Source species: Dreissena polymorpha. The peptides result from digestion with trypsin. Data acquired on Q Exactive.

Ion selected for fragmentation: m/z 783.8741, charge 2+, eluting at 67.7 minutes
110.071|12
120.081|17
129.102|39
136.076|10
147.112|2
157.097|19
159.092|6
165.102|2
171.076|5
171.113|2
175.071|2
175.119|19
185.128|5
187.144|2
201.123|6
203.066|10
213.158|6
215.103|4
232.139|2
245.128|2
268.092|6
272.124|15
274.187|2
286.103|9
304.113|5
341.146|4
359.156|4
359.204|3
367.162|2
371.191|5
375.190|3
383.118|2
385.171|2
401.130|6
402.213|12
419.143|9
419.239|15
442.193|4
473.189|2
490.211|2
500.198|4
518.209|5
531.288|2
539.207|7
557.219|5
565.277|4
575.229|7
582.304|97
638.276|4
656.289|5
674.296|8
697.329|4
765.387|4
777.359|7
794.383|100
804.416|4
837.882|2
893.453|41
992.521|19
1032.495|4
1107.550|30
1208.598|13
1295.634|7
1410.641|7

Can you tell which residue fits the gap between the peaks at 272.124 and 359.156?
The spacing of 87.032 matches serine (S), whose residue mass is 87.032.

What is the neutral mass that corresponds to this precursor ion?
M = (m/z − 1.00728) × 2 = 1565.734 Da.

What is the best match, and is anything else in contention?
GVDSTDVVPDYPFR
How sure: 0.99
Not ruled out: nothing close

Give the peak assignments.
y1 (175.119), y3 (419.239), y4 (582.304), y5 (697.329), y6 (794.383), y7 (893.453), y8 (992.521), y9 (1107.550), y10 (1208.598), y11 (1295.634), y12 (1410.641), b2 (157.097), b3 (272.124), b4 (359.156), b6 (575.229), b7 (674.296), y3-NH3 (402.213), y4-NH3 (565.277), y6-NH3 (777.359), b4-H2O (341.146), b5-H2O (442.193), b6-H2O (557.219), b7-H2O (656.289), a2 (129.102), int. DS-CO (175.071), int. DS (203.066), int. VD (215.103), int. PF (245.128), int. DST-H2O (286.103), int. DST (304.113), int. DSTD (419.143), immonium F (120.081), immonium Y (136.076)

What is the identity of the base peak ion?
The ion at m/z 794.383 is y6, corresponding to the last 6 residues (PDYPFR), charge 1+.